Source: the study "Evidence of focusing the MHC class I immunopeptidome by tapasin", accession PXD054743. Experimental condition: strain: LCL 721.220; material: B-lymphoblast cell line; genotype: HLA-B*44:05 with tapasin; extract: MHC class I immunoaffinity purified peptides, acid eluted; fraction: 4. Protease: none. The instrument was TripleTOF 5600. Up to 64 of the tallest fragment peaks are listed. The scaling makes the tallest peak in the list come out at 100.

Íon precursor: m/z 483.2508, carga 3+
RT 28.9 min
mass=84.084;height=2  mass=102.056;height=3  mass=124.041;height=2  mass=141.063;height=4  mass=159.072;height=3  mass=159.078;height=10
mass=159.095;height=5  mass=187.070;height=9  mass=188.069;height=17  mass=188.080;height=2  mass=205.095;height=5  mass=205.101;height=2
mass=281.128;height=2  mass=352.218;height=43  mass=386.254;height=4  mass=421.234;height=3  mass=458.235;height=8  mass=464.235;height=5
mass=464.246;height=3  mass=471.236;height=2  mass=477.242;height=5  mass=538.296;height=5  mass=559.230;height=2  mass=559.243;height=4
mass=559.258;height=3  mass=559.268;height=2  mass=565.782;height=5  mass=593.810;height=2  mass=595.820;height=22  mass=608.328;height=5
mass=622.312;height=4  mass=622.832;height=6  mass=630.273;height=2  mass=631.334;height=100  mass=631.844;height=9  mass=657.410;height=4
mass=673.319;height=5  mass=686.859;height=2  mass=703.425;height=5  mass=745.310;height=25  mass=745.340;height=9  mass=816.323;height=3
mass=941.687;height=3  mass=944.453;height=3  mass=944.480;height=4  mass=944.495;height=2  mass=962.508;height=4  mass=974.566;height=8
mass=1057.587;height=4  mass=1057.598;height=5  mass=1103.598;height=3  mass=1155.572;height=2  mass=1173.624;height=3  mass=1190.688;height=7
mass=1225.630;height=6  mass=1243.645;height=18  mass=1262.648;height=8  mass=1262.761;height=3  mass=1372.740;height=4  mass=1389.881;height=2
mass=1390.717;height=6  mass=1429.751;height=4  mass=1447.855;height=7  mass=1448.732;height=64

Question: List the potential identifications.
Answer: GEASERDTRKLW (very strong, 99%)

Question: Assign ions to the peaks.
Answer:
631.334  y10++
352.218  y5++
745.310  b7+
595.820  y9++
1243.645  b11+
159.078  a2+
187.070  b2+
974.566  y7+
1390.717  y11+
1225.630  b11-H2O+
622.832  y10-NH3++
205.095  y1+
477.242  prec-H2O+++
565.782  b10++
703.425  y5+
386.254  int TRK
622.312  b11++
1103.598  y8+
1173.624  y9-NH3+
102.056  Imm-E
686.859  y11-H2O++
630.273  b6+

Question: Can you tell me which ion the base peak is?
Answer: Peak at m/z 631.334, assigned y10++: the last 10 residues (ASERDTRKLW), charge 2+.

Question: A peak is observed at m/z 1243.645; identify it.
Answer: The peak at m/z 1243.645 belongs to b11+, i.e. the first 11 residues (GEASERDTRKL), charge 1+.

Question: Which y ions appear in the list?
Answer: y1, y5, y7, y8, y9, y10 and y11.